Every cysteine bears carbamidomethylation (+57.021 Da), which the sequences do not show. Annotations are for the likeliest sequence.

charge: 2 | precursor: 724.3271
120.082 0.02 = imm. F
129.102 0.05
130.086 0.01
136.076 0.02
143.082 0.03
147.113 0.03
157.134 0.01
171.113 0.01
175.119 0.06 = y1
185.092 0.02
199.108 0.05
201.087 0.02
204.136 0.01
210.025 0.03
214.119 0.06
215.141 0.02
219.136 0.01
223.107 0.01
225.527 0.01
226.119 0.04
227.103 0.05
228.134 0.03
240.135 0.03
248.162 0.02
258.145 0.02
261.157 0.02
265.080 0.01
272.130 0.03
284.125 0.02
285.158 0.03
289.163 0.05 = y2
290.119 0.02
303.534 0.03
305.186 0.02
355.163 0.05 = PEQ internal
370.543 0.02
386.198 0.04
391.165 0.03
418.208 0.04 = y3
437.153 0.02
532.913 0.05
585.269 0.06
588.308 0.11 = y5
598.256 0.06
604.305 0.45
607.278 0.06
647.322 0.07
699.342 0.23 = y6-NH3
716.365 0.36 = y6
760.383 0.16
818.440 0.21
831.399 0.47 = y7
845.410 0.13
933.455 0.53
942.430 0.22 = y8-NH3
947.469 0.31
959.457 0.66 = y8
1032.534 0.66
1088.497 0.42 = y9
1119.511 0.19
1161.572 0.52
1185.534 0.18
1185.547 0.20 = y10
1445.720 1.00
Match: FDPEQDQGLENR
ID confidence: very strong, 99%
Lower-ranked matches: none found
Modifications: none
Chemical formula: C60H90N18O24
Monoisotopic mass: 1446.6375 Da
Mass error: +1.5 ppm
Matched intensity: 34%
Cleavages seen: 9 of 11
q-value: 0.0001
Protein match: ENTH domain-containing protein (CHLRE_09g393136v5, A0A2K3DEC1)
Location: 170-181
Precursor neutral mass: 1446.640 Da
Order not shown by the fragments: F1-D2, G8-L9

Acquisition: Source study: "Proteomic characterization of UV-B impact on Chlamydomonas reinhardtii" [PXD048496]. Sample source (organism): Chlamydomonas reinhardtii. Sample conditions: material: cells, membrane-enriched pellet; treatment: control (UV-B blocked); time: 16 h; medium: High Salt Medium. Enzymatic digestion was performed using trypsin. MS used: Q Exactive HF.